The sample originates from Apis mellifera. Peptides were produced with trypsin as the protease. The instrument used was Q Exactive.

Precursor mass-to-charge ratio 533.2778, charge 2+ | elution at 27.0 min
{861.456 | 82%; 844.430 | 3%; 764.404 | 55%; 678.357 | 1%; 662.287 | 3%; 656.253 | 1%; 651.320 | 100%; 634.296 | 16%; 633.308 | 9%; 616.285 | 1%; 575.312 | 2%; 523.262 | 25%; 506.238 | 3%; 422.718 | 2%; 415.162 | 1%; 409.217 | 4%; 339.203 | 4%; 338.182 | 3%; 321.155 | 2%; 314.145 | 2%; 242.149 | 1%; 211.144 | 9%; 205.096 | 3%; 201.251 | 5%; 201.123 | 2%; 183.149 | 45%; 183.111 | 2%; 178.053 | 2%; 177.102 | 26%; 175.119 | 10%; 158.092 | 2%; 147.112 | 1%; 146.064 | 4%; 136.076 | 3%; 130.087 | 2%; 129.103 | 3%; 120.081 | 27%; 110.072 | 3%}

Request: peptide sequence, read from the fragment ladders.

In neutral form, the 2+ precursor at m/z 533.2778 has a mass of 1064.541 Da.

y ions read from the C-terminal end; the starting point is water plus a proton (19.018):
y1 175.119: +156.101 = R
y2 338.182: +163.063 = Y
y3 409.217: +71.035 = A
y4 523.262: +114.045 = N
y5 651.320: +128.058 = Q
y6 764.404: +113.084 = L/I
y7 861.456: +97.052 = P
From the end of the y ladder to the whole peptide (MH+): 204.09 = possibly F + G

Together the steps give <204.09>PLQNAYR, with each open stretch written as its mass. Read L as L or I.

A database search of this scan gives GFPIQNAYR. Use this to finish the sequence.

Gap 204.09 -> GF (204.090)
Its calculated mass is 1064.540 Da, and the precursor gives 1064.541.

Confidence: secure, 99%
Annotation: Imm-F at 120.081; Imm-Y at 136.076; y1-NH3 at 158.092; y1 at 175.119; a2 at 177.102; PI-CO internal at 183.149; b2 at 205.096; PI internal at 211.144; IQ internal at 242.149; QNA internal at 314.145; y2-NH3 at 321.155; y2 at 338.182; PIQ internal at 339.203; y3 at 409.217; y7-NH3 2+ at 422.718; y4-NH3 at 506.238; y4 at 523.262; y5-NH3 at 634.296; y5 at 651.320; y6 at 764.404; y7-NH3 at 844.430; y7 at 861.456